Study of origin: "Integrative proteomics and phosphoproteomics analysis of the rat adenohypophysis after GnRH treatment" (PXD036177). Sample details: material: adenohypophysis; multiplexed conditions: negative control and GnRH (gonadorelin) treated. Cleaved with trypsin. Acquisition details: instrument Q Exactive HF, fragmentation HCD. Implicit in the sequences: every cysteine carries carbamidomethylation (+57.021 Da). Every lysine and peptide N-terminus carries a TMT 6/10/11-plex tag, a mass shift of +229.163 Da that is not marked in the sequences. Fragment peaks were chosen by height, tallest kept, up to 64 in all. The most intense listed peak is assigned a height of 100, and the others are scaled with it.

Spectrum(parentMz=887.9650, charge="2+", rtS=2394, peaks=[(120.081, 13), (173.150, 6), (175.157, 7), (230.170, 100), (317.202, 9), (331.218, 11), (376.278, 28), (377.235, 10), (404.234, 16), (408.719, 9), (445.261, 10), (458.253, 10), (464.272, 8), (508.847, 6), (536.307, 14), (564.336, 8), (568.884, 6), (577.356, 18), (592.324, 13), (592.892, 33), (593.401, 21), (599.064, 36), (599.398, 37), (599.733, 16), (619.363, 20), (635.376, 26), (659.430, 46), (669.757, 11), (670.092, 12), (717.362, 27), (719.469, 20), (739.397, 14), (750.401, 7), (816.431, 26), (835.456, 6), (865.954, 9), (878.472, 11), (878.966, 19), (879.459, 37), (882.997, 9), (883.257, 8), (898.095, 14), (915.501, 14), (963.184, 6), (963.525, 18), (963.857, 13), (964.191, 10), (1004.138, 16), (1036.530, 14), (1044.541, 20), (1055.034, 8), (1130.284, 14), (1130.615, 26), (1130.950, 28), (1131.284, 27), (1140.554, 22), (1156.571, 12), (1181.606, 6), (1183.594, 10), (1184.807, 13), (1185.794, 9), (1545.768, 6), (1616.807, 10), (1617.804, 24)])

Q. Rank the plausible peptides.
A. {"TNFFGTQDVCK": "99%"}

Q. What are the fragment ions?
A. imm(F) 120.081; intact tag 230.170; b1 331.218; y1 376.278; b2 445.261; y2 536.307; a3 564.336; b3 592.324; y3 635.376; b4 739.397; y4 750.401; p-H2O++ 878.966; p-NH3++ 879.459; y7 1036.530; b8 1140.554; y8 1183.594

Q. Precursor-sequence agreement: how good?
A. The computed m/z is 887.9636; the error is therefore +1.6 ppm.

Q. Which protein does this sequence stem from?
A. Carbonyl reductase [NADPH] 1 (Cbr1, P47727), residues 113 to 123 (other genes whose proteins hold it: 1).

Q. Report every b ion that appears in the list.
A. b1, b2, b3, b4 and b8.

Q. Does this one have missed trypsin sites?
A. None were missed.